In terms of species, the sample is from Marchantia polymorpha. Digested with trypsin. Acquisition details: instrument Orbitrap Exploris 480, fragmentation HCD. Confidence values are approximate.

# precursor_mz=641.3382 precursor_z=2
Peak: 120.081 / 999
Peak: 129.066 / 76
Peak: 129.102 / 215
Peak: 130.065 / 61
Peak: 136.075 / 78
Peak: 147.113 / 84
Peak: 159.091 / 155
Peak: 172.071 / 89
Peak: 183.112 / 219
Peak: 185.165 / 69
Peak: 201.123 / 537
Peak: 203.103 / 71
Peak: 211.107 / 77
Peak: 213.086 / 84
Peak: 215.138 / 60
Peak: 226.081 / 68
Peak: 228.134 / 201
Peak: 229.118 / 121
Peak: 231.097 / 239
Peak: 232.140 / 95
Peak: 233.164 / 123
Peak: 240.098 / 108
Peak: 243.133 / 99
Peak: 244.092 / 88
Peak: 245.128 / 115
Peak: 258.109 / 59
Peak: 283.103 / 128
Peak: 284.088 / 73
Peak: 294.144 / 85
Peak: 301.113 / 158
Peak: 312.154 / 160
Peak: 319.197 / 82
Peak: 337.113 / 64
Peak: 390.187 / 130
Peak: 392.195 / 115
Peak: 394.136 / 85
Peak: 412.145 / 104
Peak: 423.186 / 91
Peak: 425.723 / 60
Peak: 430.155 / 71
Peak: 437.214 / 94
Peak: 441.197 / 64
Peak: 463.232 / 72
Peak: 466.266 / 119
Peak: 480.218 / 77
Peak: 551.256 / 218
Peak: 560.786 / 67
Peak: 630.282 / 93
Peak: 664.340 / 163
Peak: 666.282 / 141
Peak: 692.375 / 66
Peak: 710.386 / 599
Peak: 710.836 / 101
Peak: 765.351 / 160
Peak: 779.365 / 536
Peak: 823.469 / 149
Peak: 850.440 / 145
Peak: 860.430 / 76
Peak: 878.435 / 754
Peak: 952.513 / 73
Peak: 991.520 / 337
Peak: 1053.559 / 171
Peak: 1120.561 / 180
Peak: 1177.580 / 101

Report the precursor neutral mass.
Applying (m/z − 1.00728) × 2 yields 1280.662 Da.

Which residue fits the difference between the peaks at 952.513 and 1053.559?
Spacing 101.046 -> threonine (T), residue mass 101.048.

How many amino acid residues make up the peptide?
Length: 11 residues.

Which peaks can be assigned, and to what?
y(1) +K at 147.113, y(3) +AT at 319.197, y(4) +F at 466.266, y(6) +PF at 710.386, y(7) +L at 823.469, y(8) +E at 952.513, y(9) +T at 1053.559, b(2) +EV at 229.118, y(1)-H2O at 129.102, y(6)-H2O at 692.375, b(2)-H2O at 211.107, b(3)-H2O at 312.154, b(4)-H2O at 441.197, a(2) at 201.123, int PFF at 392.195, int PFFA at 463.232, Imm-F at 120.081

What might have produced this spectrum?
{"EVTELPFFATK": "99%"}

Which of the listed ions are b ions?
b2.